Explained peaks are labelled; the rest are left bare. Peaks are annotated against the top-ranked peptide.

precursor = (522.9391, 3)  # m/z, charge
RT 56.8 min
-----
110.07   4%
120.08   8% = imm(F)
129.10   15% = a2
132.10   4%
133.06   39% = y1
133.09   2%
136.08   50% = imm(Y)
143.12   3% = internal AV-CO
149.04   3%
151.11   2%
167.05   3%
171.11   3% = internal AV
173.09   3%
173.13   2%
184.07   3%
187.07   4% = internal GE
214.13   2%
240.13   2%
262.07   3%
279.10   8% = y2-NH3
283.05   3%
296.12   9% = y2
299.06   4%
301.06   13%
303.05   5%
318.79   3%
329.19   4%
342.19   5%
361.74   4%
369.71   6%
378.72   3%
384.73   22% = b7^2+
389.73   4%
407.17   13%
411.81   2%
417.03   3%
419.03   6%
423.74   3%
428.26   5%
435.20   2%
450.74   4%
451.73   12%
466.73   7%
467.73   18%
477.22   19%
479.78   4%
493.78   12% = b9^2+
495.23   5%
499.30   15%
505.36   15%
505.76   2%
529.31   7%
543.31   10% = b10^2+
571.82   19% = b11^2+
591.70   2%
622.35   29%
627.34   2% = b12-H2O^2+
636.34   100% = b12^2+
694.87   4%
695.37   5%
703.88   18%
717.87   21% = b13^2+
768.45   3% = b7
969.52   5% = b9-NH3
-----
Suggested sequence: GVRRALDFAVGEYN
How sure: probable, 90%
PTMs: none; Molecular formula: C69H107N21O21; Intensity explained: 54%; Bonds covered: 6 of 13; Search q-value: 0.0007; Source protein: Cystatin-C (CST3, P01034); Position in protein: 48-61; Organism: Homo sapiens; Precursor neutral mass: 1565.795 Da

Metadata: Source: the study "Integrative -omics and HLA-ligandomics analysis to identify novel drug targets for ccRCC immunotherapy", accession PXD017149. Organism of origin: Homo sapiens. Sample details: material: tumor tissue; clinical group: clear cell renal cell carcinoma; extract: HLA class II peptides (Tü39 and L243 immunoprecipitation). The peptides went into the measurement without being digested by a protease. Instrument: LTQ Orbitrap (fragmentation by HCD).